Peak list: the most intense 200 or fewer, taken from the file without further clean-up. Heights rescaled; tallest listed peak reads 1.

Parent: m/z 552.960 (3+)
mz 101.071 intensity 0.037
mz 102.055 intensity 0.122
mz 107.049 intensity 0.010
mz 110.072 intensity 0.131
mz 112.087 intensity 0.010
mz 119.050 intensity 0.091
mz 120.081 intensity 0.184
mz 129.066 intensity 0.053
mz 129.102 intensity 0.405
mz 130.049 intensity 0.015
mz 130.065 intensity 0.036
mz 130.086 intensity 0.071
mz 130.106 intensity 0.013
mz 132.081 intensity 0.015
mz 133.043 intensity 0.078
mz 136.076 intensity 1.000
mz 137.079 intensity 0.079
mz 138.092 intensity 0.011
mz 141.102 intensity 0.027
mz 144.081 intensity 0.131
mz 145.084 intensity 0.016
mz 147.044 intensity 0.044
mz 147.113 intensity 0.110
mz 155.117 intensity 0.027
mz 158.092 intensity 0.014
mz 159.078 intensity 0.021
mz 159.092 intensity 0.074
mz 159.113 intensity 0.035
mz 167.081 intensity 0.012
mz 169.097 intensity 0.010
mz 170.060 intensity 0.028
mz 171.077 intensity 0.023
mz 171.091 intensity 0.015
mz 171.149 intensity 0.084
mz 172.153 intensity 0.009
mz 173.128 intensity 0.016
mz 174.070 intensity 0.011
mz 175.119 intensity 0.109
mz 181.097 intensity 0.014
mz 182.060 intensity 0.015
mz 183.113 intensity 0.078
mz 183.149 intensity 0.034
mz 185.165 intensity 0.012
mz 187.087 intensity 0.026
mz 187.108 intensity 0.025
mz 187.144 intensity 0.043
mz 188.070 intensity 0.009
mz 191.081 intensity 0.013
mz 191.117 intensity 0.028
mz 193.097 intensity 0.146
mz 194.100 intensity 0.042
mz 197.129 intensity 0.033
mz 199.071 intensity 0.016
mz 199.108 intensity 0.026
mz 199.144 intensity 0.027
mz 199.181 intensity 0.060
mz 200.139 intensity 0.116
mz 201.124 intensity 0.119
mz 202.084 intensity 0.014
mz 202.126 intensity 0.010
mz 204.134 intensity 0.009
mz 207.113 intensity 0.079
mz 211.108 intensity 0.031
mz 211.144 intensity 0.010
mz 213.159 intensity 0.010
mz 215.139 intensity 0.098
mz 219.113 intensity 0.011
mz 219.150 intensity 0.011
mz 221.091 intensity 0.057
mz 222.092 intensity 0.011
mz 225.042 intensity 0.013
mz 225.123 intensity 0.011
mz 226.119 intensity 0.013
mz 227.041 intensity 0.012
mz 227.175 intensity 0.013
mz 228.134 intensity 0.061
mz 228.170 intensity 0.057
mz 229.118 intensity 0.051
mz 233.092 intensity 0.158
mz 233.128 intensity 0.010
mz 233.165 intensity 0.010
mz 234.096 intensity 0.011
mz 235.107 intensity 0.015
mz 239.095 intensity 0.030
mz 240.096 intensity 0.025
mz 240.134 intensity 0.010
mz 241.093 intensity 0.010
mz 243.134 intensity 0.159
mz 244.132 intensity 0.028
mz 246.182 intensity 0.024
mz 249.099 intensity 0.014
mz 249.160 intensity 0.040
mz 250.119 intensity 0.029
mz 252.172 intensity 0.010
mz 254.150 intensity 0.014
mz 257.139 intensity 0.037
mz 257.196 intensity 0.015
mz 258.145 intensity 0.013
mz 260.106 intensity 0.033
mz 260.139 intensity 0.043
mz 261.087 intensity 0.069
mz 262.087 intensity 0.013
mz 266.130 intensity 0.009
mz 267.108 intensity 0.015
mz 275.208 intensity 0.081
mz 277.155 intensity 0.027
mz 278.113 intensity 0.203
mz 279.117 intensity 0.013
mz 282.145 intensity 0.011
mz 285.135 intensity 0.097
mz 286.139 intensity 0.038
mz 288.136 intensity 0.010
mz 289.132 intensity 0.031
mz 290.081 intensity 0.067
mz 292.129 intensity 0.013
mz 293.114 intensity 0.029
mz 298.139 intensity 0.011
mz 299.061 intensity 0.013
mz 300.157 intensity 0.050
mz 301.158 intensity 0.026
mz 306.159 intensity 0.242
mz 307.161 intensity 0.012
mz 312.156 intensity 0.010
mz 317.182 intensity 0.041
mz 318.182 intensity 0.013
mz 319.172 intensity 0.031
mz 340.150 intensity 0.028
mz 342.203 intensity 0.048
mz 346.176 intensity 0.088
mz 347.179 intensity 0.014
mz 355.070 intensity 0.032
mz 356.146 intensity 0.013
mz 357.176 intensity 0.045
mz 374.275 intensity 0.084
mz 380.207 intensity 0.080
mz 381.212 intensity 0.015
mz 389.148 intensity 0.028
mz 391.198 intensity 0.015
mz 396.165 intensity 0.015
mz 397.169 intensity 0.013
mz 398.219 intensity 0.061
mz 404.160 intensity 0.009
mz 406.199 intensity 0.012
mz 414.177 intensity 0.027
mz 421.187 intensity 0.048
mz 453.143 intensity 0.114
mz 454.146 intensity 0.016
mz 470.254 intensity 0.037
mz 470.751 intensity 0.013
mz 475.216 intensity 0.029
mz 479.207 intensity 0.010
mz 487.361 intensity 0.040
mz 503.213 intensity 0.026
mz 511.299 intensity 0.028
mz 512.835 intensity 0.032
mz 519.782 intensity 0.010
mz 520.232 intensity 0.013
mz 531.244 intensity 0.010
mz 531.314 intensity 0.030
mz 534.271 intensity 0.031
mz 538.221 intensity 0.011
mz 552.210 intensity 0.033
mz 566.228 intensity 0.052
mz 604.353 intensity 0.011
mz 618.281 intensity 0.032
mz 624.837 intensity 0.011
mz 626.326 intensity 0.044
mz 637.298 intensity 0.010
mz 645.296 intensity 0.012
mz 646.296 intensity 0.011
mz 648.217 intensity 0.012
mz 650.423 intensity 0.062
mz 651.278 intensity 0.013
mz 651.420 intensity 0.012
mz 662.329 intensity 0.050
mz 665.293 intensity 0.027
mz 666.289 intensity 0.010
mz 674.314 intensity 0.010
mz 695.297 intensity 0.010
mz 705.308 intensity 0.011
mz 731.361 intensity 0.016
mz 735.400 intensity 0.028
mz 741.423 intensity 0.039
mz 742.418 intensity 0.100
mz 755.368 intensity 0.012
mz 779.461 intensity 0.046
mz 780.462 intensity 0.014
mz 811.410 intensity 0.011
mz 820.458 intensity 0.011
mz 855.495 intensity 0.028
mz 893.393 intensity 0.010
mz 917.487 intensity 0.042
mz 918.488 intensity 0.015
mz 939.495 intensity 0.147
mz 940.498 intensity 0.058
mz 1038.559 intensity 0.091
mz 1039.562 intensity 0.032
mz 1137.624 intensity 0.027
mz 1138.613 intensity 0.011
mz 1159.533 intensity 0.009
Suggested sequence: YNIEVVC(cam)EYIVKK
Confidence: 99%
Elemental formula: C76H121N17O22S | Theoretical neutral mass: 1655.8593 Da | Matched intensity: 38% | Precursor neutral mass: 1655.858 Da
Fragment assignments:
147.113  y1
275.208  y2
374.275  y3
487.361  y4
650.423  y5
779.461  y6
939.495  y7
470.254  y7²⁺
1038.559  y8
519.782  y8²⁺
1137.624  y9
278.113  b2
391.198  b3
129.102  y1-H2O
130.086  y1-NH3
257.196  y2-H2O
624.837  y10-H2O²⁺
260.106  b2-H2O
261.087  b2-NH3
503.213  b4-NH3
250.119  a2
342.203  int IEV
357.176  int NIE
389.148  int VC(cam)E
406.199  int EYI
453.143  int C(cam)EY
552.210  int VC(cam)EY
566.228  int C(cam)EYI
102.055  imm(E)
133.043  imm(C(cam))
136.076  imm(Y)
137.079  imm(Y) iso1
279.117  b2 iso1
454.146  int C(cam)EY iso1
470.751  y7²⁺ iso1
651.420  y5 iso1
780.462  y6 iso1
940.498  y7 iso1
1039.562  y8 iso1

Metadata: Sampled organism(s): Homo sapiens. Conditions of this sample: material: primary fibroblasts; treatment: untreated control; extract: nuclear protein fraction; method: LC-MS/MS Q Exactive, data-dependent, label-free. Digestion enzyme: trypsin. MS/MS fragmentation: HCD.